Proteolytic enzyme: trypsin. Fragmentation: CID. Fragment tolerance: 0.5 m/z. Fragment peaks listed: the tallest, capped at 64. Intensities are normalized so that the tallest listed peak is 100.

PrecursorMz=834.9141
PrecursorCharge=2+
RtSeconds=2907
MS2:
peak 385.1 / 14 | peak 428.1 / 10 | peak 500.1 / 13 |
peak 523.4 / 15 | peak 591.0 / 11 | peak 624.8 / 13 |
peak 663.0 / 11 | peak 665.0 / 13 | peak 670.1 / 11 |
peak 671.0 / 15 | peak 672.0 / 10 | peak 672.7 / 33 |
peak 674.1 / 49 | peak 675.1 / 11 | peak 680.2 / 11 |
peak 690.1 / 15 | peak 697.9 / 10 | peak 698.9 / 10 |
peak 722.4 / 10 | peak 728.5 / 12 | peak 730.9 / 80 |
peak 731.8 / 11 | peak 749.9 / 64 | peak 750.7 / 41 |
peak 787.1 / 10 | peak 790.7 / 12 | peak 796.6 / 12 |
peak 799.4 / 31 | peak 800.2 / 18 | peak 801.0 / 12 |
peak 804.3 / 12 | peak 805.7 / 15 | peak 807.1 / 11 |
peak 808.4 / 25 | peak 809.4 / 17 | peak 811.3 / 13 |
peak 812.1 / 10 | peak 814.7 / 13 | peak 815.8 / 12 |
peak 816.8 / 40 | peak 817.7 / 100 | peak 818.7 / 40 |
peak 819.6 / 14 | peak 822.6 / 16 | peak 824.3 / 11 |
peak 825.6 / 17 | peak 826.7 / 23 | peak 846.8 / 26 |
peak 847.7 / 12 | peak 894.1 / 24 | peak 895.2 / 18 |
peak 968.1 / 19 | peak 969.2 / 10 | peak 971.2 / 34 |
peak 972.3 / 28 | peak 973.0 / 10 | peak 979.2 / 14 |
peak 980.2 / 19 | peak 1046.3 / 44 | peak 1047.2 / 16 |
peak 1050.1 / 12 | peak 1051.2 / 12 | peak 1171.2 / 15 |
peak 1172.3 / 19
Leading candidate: SPNQASLGDEGIDLPR
Conf.: 85%
Also possible: something else, probability 15%
PTMs: none
Formula: C69H113N21O27
Matched intensity: 8%
Bonds covered: 4 of 15
Neutral mass: 1667.814 Da
Stretches of unproven order: S1-L7, G8-D9, E10-I12, L14-R16
Fragment matches: 385.1 (y3), 500.1 (y4), 799.4 (y7), 971.2 (y9), 800.2 (y7 iso1)